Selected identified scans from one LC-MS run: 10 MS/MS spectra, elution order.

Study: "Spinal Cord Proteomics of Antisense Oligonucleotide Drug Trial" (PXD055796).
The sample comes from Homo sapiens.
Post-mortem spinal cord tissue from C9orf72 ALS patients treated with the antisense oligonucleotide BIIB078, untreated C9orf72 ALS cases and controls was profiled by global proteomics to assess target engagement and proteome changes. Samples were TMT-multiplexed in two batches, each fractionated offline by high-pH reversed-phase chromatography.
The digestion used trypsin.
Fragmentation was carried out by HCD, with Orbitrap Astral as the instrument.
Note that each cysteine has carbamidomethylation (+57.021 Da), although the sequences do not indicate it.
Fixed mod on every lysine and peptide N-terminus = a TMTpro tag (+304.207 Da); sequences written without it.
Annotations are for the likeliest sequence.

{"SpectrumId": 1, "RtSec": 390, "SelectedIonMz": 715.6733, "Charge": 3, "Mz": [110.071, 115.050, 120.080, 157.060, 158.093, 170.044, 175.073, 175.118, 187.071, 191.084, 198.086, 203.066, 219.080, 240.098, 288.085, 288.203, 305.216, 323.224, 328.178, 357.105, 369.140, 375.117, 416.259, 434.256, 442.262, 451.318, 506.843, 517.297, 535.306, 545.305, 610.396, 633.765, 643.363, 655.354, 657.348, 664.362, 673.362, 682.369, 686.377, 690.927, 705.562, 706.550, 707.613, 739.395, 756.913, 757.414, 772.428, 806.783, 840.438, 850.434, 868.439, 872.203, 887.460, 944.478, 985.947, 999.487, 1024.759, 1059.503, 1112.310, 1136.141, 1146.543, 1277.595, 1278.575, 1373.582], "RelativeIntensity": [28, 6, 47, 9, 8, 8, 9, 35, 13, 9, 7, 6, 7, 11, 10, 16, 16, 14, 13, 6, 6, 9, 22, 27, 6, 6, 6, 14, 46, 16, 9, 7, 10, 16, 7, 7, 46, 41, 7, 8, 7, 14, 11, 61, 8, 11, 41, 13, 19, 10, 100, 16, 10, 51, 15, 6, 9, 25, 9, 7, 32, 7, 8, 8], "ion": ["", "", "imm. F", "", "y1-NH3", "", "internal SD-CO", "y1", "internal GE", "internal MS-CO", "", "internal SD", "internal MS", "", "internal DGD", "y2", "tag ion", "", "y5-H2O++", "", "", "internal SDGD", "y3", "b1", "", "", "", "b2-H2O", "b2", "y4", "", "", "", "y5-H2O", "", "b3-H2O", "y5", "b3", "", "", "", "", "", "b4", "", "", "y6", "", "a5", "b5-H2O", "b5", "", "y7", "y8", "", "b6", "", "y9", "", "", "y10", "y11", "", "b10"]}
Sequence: ETFGEMSDGDVQEQLR, probability 0.99
Error: -1.7 ppm; Intensity explained: 73%; Bond coverage: 15 of 15

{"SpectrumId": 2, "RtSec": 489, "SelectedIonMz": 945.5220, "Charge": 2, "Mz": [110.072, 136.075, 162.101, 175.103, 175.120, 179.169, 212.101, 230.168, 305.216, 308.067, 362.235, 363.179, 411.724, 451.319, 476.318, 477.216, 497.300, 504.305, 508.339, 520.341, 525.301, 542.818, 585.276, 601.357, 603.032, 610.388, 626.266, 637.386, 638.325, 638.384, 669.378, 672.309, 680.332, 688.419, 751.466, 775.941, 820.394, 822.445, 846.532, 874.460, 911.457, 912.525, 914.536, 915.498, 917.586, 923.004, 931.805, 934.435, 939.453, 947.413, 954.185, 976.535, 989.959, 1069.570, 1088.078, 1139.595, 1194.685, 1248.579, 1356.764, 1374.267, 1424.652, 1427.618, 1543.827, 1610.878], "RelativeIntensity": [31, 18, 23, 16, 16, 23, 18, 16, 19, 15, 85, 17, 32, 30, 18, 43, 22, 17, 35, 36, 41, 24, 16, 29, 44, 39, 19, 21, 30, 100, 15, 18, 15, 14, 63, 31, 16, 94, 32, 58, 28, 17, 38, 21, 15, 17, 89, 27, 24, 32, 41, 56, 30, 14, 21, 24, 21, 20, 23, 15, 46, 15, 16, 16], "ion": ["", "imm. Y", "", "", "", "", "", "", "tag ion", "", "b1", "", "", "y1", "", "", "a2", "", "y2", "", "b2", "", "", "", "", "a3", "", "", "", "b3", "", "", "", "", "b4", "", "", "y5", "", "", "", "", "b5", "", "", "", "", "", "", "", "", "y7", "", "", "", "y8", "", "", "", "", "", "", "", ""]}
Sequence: GYLLYGPPGCGK, probability 0.99
Error: -3.8 ppm; Intensity explained: 35%; Bond coverage: 8 of 11

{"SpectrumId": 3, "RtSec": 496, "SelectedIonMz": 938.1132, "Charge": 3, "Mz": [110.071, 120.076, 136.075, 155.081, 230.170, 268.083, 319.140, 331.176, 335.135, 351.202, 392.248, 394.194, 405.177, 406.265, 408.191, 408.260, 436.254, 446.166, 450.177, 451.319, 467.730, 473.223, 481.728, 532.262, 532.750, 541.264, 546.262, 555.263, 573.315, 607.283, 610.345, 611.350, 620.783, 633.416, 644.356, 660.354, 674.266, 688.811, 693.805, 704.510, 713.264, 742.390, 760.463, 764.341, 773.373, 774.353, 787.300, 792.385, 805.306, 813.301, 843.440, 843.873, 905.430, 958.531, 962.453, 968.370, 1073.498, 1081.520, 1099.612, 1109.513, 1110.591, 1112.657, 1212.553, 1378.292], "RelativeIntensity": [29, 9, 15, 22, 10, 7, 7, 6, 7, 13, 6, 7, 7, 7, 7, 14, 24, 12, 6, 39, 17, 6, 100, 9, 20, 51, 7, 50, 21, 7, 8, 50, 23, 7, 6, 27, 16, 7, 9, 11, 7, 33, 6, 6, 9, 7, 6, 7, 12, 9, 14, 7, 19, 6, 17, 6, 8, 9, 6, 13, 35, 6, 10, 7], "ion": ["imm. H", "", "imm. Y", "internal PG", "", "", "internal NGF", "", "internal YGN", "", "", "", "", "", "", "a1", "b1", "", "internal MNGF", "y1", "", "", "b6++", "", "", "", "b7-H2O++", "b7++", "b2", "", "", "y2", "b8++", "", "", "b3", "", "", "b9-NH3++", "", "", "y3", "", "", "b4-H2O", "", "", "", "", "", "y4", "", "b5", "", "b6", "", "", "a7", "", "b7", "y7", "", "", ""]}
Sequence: MHSMNGFMYGNQPGLTMCK, probability 0.99
Error: -3.8 ppm; Intensity explained: 62%; Bond coverage: 12 of 18

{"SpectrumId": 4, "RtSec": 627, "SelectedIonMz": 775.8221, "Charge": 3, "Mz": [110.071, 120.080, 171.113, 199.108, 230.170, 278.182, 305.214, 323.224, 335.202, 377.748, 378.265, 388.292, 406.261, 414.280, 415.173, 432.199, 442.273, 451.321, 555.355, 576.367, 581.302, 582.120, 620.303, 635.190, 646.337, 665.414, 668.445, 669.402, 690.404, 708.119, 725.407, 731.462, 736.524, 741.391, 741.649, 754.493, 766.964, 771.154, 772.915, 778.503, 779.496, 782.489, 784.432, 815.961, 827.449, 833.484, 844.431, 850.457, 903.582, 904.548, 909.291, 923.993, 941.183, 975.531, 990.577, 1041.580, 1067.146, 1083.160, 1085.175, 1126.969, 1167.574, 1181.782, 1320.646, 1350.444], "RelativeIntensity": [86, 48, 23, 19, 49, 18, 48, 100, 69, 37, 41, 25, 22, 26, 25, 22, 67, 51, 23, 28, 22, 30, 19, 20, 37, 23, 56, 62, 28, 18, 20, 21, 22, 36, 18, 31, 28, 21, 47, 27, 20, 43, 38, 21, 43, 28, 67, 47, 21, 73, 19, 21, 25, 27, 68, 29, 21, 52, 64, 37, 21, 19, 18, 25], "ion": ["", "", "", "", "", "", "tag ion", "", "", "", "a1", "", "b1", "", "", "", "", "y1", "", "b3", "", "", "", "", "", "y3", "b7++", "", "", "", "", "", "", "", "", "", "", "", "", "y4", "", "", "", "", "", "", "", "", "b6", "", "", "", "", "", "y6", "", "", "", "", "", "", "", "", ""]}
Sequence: TIGILTKPDLVDK, probability 0.90
Error: -2.4 ppm; Intensity explained: 17%; Bond coverage: 7 of 12

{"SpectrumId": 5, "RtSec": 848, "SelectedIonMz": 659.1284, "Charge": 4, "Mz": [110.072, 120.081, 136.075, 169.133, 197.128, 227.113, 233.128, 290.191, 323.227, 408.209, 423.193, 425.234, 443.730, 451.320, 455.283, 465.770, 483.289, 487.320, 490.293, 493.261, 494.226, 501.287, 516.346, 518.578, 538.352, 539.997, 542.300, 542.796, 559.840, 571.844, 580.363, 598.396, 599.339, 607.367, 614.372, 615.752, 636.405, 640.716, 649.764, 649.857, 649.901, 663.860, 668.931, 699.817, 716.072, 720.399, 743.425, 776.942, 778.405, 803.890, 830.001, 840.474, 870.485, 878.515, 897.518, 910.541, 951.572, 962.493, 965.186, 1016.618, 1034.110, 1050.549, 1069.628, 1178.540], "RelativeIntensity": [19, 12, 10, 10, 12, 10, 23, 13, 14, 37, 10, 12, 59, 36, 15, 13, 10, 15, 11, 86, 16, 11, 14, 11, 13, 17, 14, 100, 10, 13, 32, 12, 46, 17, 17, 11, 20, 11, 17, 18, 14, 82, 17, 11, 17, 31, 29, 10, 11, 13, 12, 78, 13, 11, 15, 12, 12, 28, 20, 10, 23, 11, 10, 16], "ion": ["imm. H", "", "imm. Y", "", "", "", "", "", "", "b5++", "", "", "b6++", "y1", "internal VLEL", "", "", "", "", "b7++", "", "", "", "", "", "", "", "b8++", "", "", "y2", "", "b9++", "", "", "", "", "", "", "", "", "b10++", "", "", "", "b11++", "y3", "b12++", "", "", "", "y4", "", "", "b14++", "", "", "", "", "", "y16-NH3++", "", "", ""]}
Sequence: NMGAHAVVLELLQIPYEK, probability 0.99
Error: -2.4 ppm; Intensity explained: 52%; Bond coverage: 12 of 17

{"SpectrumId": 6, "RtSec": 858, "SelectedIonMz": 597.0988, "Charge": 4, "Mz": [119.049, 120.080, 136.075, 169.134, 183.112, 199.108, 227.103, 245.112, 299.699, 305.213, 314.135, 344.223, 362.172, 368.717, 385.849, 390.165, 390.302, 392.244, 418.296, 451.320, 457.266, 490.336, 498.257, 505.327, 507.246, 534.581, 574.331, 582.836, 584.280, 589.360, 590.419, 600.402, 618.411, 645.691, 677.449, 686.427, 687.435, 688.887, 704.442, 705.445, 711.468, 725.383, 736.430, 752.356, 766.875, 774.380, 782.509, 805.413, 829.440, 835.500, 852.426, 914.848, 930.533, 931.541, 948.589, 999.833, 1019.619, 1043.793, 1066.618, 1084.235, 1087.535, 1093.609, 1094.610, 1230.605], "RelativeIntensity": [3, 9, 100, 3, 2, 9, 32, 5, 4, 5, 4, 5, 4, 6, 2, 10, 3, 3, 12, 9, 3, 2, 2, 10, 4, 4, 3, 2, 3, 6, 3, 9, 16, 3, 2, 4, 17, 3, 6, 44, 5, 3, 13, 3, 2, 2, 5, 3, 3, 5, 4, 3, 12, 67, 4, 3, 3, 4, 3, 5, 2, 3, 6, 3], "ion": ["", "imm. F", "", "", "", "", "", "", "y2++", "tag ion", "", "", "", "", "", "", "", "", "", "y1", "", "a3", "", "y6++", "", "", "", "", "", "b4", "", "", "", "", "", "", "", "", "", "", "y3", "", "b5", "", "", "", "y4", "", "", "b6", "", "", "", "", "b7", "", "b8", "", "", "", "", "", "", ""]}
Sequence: AAAAFVLANENNIALFK, probability 0.90
Error: -2.2 ppm; Intensity explained: 15%; Bond coverage: 10 of 16

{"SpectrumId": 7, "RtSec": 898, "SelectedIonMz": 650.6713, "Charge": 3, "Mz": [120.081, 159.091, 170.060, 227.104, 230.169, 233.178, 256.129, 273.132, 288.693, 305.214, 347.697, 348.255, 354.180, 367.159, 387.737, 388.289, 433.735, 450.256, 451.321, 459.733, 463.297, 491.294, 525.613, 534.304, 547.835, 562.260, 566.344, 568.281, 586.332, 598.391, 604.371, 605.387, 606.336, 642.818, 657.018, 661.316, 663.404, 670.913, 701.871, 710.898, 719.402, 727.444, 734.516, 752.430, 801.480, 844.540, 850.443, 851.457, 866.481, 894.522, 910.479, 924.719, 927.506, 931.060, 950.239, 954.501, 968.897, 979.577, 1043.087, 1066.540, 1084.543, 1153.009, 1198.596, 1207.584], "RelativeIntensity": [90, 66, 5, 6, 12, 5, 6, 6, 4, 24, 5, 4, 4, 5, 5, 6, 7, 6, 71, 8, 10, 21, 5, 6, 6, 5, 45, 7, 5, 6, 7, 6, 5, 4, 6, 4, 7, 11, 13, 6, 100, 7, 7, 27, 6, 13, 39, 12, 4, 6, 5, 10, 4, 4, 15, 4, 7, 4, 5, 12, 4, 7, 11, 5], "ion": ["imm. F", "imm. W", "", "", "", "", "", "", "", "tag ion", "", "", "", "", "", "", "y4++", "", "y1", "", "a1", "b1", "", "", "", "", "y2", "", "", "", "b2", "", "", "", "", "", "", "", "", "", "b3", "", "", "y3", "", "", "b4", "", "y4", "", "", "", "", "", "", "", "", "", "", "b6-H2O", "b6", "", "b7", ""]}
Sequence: WLDMFSNWDK, probability 0.99
Error: -4.2 ppm; Intensity explained: 63%; Bond coverage: 8 of 9

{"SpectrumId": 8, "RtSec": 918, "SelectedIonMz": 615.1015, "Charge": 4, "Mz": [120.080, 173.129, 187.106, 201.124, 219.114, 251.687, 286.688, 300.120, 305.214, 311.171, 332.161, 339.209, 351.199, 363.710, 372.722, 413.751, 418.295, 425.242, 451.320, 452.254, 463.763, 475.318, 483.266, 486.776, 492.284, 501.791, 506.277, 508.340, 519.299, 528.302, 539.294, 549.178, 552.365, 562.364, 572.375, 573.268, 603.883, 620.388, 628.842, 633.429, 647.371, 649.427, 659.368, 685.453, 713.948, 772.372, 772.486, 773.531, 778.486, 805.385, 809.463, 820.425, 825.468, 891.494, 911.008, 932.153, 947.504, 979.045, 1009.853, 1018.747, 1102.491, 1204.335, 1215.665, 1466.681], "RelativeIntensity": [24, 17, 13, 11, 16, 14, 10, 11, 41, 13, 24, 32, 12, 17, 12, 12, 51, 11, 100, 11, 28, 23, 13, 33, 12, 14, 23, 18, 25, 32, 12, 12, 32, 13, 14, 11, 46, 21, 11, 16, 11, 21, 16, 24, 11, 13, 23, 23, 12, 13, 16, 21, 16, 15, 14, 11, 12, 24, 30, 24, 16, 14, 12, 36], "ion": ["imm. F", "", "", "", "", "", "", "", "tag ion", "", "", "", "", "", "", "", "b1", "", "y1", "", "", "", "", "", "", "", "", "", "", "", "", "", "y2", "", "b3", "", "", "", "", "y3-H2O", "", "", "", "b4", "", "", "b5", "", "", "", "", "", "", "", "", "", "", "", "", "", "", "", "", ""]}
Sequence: LPGISETAMIFAGVDVTK, probability 0.90
Error: -3.1 ppm; Intensity explained: 25%; Bond coverage: 6 of 17

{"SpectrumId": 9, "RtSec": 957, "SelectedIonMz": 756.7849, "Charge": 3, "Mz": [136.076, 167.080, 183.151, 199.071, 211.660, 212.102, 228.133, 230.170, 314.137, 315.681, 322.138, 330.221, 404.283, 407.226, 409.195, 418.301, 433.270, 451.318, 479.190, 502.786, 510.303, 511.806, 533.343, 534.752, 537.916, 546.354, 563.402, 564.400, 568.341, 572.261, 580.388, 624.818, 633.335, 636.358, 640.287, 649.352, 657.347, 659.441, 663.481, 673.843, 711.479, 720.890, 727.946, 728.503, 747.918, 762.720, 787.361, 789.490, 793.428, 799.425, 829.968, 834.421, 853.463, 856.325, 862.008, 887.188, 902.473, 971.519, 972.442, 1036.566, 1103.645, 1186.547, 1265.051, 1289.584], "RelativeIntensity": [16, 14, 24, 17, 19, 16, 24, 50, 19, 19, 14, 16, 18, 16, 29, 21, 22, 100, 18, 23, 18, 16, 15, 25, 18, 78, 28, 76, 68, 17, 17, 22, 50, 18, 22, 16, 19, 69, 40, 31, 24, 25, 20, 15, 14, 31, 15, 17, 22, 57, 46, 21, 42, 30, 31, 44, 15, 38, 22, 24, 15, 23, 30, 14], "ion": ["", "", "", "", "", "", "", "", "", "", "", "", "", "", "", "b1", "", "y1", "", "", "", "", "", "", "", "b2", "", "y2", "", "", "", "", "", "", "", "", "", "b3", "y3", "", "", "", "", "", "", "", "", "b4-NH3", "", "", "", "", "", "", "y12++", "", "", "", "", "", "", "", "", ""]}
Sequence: IQLFDTQDLINVLK, probability 0.90
Error: -2.5 ppm; Intensity explained: 24%; Bond coverage: 6 of 13

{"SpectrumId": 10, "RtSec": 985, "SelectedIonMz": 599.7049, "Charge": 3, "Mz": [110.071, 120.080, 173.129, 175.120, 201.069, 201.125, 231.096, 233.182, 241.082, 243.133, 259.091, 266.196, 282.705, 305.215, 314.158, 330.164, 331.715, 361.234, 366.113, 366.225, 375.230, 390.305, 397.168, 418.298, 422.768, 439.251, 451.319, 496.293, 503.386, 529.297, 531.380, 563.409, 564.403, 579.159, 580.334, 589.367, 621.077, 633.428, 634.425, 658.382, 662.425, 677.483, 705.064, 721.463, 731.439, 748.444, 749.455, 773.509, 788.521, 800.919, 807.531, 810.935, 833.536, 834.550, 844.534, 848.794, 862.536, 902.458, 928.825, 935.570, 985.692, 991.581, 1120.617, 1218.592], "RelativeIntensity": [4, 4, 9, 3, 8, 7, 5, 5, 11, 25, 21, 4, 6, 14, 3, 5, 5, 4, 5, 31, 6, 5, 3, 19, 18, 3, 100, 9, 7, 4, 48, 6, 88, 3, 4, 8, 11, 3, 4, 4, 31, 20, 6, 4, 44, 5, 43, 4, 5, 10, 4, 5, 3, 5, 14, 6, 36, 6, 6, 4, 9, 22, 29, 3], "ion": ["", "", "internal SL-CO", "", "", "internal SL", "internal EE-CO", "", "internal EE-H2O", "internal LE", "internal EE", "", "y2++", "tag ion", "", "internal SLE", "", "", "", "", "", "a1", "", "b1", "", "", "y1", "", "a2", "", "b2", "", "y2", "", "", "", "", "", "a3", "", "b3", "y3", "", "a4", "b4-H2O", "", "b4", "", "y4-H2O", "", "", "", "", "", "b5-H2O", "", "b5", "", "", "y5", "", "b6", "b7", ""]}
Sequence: LLMSLEELIK, probability 0.99
Error: -2.8 ppm; Intensity explained: 73%; Bond coverage: 9 of 9